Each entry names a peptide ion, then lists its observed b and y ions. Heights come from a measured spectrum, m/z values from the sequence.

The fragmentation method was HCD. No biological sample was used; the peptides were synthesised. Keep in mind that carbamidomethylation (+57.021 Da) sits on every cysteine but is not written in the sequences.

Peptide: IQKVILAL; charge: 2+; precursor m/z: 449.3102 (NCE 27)
132.102 999 y1
203.139 969 y2
242.150 420 b2
316.223 90 y3
348.244 90 b6++
383.763 190 b7++
429.307 80 y4
469.313 130 b4
582.397 460 b5
656.471 779 y6
695.481 410 b6
766.519 599 b7
784.529 589 y7

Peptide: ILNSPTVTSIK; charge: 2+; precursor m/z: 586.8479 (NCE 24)
147.113 30 y1
227.175 589 b2
341.218 160 b3
347.229 30 y3
373.226 50 y7++
416.742 10 y8++
428.250 120 b4
448.277 60 y4
473.764 50 y9++
530.306 90 y10++
547.345 10 y5
648.393 20 y6
745.445 450 y7
832.477 270 y8
946.520 999 y9
1059.604 110 y10

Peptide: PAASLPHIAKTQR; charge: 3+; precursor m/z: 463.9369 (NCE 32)
169.097 360 b2
175.119 410 y1
240.134 140 b3
302.182 30 y5++
303.178 60 y2
327.166 100 b4
337.685 320 b7++
358.724 60 y6++
404.225 100 y3
427.254 200 y7++
440.250 160 b5
475.780 999 y8++
532.320 250 y4
537.303 120 b6
575.838 150 y10++
603.357 799 y5
611.357 360 y11++
646.875 549 y12++
674.362 40 b7
716.441 470 y6
853.500 200 y7
950.553 549 y8

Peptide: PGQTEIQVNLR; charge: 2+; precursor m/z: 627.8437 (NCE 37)
155.081 250 b2
175.119 280 y1
283.140 509 b3
288.203 110 y2
384.188 80 b4
402.246 260 y3
501.314 330 y4
513.230 100 b5
626.314 20 b6
629.373 669 y5
742.457 849 y6
871.500 679 y7
972.547 999 y8
1100.606 160 y9
1157.627 909 y10

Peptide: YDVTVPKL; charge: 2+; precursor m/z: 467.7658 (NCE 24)
132.102 70 y1
260.197 70 y2
279.098 979 b2
328.721 110 y6++
357.250 999 y3
378.166 210 b3
402.219 20 b7++
456.318 270 y4
479.214 120 b4
557.366 809 y5
578.282 50 b5
656.434 929 y6
771.461 480 y7
803.430 20 b7

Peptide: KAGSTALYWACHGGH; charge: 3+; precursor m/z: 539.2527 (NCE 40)
156.077 999 y1
200.139 60 b2
204.093 20 y4++
213.098 170 y2
257.161 20 b3
270.120 370 y3
284.108 40 y5++
319.627 30 y6++
407.179 500 y4
412.666 40 y7++
445.241 40 b5
516.278 250 b6
567.209 290 y5
629.362 210 b7
638.246 420 y6
792.425 130 b8
824.326 250 y7
987.389 120 y8
1100.473 30 y9

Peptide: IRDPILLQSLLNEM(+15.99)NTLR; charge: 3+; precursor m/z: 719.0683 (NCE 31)
175.119 200 y1
288.203 100 y2
298.182 30 b5++
354.724 100 b6++
385.219 100 b3
389.251 40 y3
411.266 160 b7++
447.211 40 y7++
475.295 60 b8++
503.294 110 y4
503.753 50 y8++
518.811 180 b9++
595.356 400 b5
650.329 190 y5
708.440 999 b6
753.438 30 b13++
779.372 210 y6
821.524 629 b7
893.415 709 y7
943.506 140 y16++
949.583 170 b8
1006.499 420 y8
1036.615 310 b9
1119.583 110 y9
1149.699 220 b10
1206.615 160 y10
1262.783 60 b11
1334.673 60 y11

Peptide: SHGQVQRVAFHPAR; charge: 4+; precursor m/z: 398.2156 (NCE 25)
172.108 509 y3++
175.119 110 y1
225.098 440 b2
240.638 60 y4++
246.156 120 y2
282.120 20 b3
314.172 10 y5++
343.209 999 y3
349.690 10 y6++
397.207 40 b7++
399.224 20 y7++
410.178 20 b4
416.551 100 b11+++
436.914 40 y11+++
446.741 60 b8++
455.921 919 y12+++
477.275 20 y8++
480.268 60 y4
482.260 450 b9++
501.608 80 y13+++
509.247 20 b5
541.304 80 y9++
555.794 480 b10++
590.839 190 y10++
624.323 50 b11++
627.336 40 y5
698.373 10 y6
963.512 40 b9
1110.580 60 b10

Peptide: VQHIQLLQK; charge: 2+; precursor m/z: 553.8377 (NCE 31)
147.113 376 y1
228.134 246 b2
275.171 195 y2
365.193 415 b3
388.255 117 y3
440.274 986 y7++
478.277 91 b4
501.340 104 y4
504.303 39 y8++
606.336 117 b5
629.398 246 y5
719.420 208 b6
742.482 363 y6
832.504 104 b7
879.541 999 y7
960.562 52 b8

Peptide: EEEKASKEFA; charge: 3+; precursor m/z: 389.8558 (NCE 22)
237.123 195 y2
291.150 49 y5++
326.669 97 y6++
366.166 73 y3
390.716 999 y7++
401.701 146 b7++
455.237 779 y8++
466.222 146 b8++
494.261 487 y4
519.759 268 y9++
539.756 97 b9++
581.293 950 y5
652.330 366 y6

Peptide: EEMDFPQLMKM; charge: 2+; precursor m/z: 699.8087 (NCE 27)
150.058 40 y1
259.092 330 b2
278.153 380 y2
374.198 40 y6++
390.133 20 b3
409.194 160 y3
447.732 30 y7++
505.160 60 b4
522.278 130 y4
570.766 40 y9++
650.336 50 y5
652.228 50 b5
747.389 999 y6
877.340 20 b7
894.458 320 y7
990.424 50 b8
1009.485 320 y8
1121.464 50 b9
1140.525 360 y9

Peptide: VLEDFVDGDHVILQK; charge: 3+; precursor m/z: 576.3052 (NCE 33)
147.113 440 y1
213.160 999 b2
275.171 340 y2
342.202 50 b3
369.237 80 y6++
388.255 509 y3
426.751 10 y7++
455.261 230 y8++
457.229 40 b4
501.340 380 y4
512.775 350 y9++
562.309 360 y10++
564.254 20 b10++
600.408 150 y5
604.298 30 b5
635.843 390 y11++
693.357 370 y12++
737.467 180 y6
757.878 440 y13++
814.420 140 y14++
852.494 60 y7
909.515 330 y8
1024.542 669 y9
1123.611 230 y10
1127.500 150 b10
1270.679 40 y11
1385.706 30 y12

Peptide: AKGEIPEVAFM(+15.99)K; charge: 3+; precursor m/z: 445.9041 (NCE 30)
147.113 120 y1
200.139 120 b2
256.630 50 y4++
257.161 10 b3
294.148 340 y2
298.674 190 b6++
306.165 40 y5++
363.195 30 b7++
386.203 290 b4
419.212 350 y7++
441.217 460 y3
448.248 500 b9++
499.287 999 b5
512.254 869 y4
596.340 60 b6
611.322 529 y5
725.383 609 b7
740.365 210 y6
824.451 60 b8
837.417 90 y7